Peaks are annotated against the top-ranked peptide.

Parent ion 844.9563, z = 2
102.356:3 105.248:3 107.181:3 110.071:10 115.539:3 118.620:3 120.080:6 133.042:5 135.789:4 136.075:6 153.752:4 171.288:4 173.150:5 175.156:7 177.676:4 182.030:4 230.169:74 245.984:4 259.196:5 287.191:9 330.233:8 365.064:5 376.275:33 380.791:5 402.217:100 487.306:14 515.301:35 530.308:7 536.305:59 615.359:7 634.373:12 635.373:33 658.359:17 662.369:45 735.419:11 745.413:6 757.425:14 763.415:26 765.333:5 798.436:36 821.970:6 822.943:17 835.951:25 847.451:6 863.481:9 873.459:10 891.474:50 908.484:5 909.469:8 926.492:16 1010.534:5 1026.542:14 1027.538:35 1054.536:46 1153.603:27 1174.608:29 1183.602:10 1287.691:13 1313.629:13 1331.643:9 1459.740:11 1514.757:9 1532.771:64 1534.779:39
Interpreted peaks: immonium F at 120.080, immonium C(cam) at 133.042, immonium Y at 136.075, intact tag at 230.169, a1+ at 259.196, b1+ at 287.191, y1+ at 376.275, b2+ at 402.217, a3+ at 487.306, b3+ at 515.301, y2+ at 536.305, a4+ at 634.373, y3+ at 635.373, b4+ at 662.369, a5+ at 735.419, b5-H2O+ at 745.413, b5+ at 763.415, y4+ at 798.436, precursor-H2O++ at 835.951, a6+ at 863.481, b6-H2O+ at 873.459, b6+ at 891.474, y5-NH3+ at 909.469, y5+ at 926.492, a7+ at 1026.542, y6+ at 1027.538, b7+ at 1054.536, b8+ at 1153.603, y7+ at 1174.608, y8+ at 1287.691, b9+ at 1313.629
Potential peptides:
1) [TMT6plex]-GDIFTQYVC[Carbamidomethyl]K[TMT6plex]: favoured
Measured neutral mass: 1687.898 Da

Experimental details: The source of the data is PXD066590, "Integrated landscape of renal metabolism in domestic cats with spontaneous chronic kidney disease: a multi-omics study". Taxon: Felis catus. Conditions of this sample: material: kidney medulla. The protease here was trypsin. The instrument was Orbitrap Fusion Lumos.